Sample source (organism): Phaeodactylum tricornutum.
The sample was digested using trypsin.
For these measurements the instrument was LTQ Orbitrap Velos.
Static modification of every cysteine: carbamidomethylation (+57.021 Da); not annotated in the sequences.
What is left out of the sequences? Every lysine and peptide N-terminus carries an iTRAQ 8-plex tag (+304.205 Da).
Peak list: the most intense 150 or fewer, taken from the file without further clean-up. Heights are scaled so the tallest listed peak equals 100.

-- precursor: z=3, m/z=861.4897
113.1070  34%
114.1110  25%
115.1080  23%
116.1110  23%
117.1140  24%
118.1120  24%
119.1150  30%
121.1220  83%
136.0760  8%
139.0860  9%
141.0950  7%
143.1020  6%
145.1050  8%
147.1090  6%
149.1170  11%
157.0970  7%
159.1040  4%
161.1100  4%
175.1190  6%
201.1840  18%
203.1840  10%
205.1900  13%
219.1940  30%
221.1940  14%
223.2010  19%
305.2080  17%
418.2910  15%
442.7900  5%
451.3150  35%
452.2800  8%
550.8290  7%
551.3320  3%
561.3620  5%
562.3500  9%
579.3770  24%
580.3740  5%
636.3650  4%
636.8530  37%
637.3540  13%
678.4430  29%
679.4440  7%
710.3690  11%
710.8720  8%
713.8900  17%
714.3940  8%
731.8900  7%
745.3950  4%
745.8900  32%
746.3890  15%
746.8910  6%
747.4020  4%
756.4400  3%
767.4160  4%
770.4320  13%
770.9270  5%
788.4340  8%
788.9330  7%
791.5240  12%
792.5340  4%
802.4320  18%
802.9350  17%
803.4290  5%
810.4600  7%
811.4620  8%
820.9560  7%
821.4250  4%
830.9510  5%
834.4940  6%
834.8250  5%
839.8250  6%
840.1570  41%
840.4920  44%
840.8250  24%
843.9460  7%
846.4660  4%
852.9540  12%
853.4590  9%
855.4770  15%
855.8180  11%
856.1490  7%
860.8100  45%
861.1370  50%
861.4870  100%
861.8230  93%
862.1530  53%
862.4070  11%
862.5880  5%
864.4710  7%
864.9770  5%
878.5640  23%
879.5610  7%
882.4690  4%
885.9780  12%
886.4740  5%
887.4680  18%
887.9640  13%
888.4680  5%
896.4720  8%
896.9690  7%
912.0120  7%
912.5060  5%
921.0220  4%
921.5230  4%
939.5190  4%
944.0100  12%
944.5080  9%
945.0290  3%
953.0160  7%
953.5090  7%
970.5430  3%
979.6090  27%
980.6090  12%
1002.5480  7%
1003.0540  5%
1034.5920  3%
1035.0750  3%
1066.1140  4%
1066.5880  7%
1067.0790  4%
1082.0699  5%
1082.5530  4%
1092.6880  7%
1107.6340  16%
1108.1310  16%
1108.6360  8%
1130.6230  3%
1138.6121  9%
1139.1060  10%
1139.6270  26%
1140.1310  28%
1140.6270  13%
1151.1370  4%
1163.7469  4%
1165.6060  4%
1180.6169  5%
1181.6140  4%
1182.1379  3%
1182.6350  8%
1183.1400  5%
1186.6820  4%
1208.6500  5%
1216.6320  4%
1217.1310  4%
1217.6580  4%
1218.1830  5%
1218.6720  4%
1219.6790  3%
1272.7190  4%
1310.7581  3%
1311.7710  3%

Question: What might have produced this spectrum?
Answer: FKSEGDM(ox)ALTSLVQK
ID confidence: 99%
Not ruled out: nothing close

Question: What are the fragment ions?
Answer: 113.1070: reporter, 114.1110: reporter, 115.1080: reporter, 116.1110: reporter, 117.1140: reporter, 118.1120: reporter, 119.1150: reporter, 121.1220: reporter, 442.7900: b2++, 451.3150: y1, 452.2800: b1, 550.8290: b4++, 551.3320: b4++ isotope, 561.3620: y2-H2O, 562.3500: y2-NH3, 579.3770: y2, 636.8530: b6++, 637.3540: b6++ isotope, 678.4430: y3, 679.4440: y3 isotope, 710.3690: b7++, 710.8720: b7++ isotope, 745.8900: b8++, 746.3890: b8++ isotope, 746.8910: b8++ 2nd isotope, 791.5240: y4, 792.5340: y4 isotope, 802.4320: b9++, 802.9350: b9++ isotope, 840.1570: precursor-CH4SO+++, 840.4920: precursor-CH4SO+++ isotope, 840.8250: precursor-CH4SO+++ 2nd isotope, 843.9460: b10-H2O++, 852.9540: b10++, 853.4590: b10++ isotope, 855.4770: precursor-H2O+++, 855.8180: precursor-H2O+++ isotope, 856.1490: precursor-H2O+++ 2nd isotope, 861.4870: precursor+++, 861.8230: precursor+++ isotope, 862.1530: precursor+++ 2nd isotope, 878.5640: y5, 879.5610: y5 isotope, 887.4680: b11-H2O++, 887.9640: b11-H2O++ isotope, 888.4680: b11-H2O++ 2nd isotope, 896.4720: b11++, 896.9690: b11++ isotope, 944.0100: b12-H2O++, 944.5080: b12-H2O++ isotope, 953.0160: b12++, 979.6090: y6, 980.6090: y6 isotope, 1002.5480: b13++, 1003.0540: b13++ isotope, 1066.1140: y14++, 1066.5880: b14++, 1092.6880: y7, 1163.7469: y8, 1272.7190: b6, 1310.7581: y9, 1311.7710: y9 isotope

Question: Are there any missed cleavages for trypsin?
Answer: Count: 1. Location: after K2.

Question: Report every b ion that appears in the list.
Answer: b1, b2, b4, b6, b7, b8, b9, b10, b11, b12, b13 and b14.

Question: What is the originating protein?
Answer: 40S ribosomal protein S21 (PTTT1_LOCUS33654, A0A8J9SAC0), residues 61 to 75.